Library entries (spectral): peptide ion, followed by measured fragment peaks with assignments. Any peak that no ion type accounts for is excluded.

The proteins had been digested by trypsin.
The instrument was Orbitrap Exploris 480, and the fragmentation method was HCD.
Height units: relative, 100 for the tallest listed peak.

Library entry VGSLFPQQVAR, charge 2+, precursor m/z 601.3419
(120.081 7) [F immonium]
(129.103 9) [a2]
(143.118 12) [internal VA-CO]
(157.097 6) [b2]
(171.114 5) [internal VA]
(173.129 2) [internal SL-CO]
(175.120 7) [y1]
(183.112 1) [internal SL-H2O]
(201.126 3) [internal SL]
(226.120 6) [b3-H2O]
(240.136 6) [internal GSL-H2O]
(244.131 10) [b3]
(246.157 2) [y2]
(258.148 4) [internal GSL]
(329.220 7) [a4]
(339.205 9) [b4-H2O]
(349.701 11) [y6^2]
(357.217 4) [b4]
(405.215 4) [internal GSLF]
(423.238 6) [y7^2]
(453.251 2) [internal PQQV]
(473.288 3) [y4]
(486.273 3) [b5-H2O]
(584.324 3) [y5-NH3]
(698.398 100) [y6]
(845.467 27) [y7]
(958.552 4) [y8]
(1045.586 5) [y9]
Certainty: 99%